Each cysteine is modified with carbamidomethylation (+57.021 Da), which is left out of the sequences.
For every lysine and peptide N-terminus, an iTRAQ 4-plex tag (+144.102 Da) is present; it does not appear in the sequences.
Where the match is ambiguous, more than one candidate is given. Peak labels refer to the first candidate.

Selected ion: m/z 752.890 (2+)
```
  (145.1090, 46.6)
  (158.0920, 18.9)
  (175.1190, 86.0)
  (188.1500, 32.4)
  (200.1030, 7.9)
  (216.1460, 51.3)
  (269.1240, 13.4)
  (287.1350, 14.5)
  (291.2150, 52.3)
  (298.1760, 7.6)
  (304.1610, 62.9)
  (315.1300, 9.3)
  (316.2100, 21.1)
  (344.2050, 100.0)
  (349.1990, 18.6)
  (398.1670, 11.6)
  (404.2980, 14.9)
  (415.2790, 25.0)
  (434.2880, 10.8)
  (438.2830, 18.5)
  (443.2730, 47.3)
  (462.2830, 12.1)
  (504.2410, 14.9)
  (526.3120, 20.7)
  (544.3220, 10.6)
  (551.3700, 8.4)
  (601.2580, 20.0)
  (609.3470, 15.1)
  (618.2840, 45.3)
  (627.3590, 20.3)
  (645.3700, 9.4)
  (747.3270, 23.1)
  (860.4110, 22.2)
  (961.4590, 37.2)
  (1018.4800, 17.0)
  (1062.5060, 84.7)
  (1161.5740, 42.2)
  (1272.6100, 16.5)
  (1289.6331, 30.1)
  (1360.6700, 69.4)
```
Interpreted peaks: 145.1090 (tag ion), 158.0920 (y1-NH3), 175.1190 (y1), 188.1500 (a1), 216.1460 (b1), 287.1350 (y2-NH3), 304.1610 (y2), 315.1300 (ENA internal), 316.2100 (a2), 344.2050 (b2), 415.2790 (a3), 443.2730 (b3), 504.2410 (y4), 526.3120 (b4-H2O), 544.3220 (b4), 601.2580 (y5-NH3), 618.2840 (y5), 627.3590 (b5-H2O), 645.3700 (b5), 747.3270 (y6), 860.4110 (y7), 961.4590 (y8), 1062.5060 (y9), 1161.5740 (y10), 1272.6100 (y11-NH3), 1289.6331 (y11)
Sequence: AQVTTIENAEER
Probability: 99%
Other candidates: n/a
PTMs: only the fixed ones
Theoretical neutral mass: 1503.7651 Da
Share of listed intensity explained: 77%
Backbone bonds with an ion: 10 of 11
From protein: Fibrous sheath-interacting protein 2 (Fsip2, A2ARZ3)
Residues: 4682-4693
Taxon: Mus musculus
Measured neutral mass: 1503.765 Da

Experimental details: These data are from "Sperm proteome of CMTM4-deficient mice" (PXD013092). The material is from Mus musculus. The sample: material: sperm; itraq mix: Cmtm4 knockout and wild type. Proteolysis was carried out with trypsin. Instrument for these spectra: Q Exactive.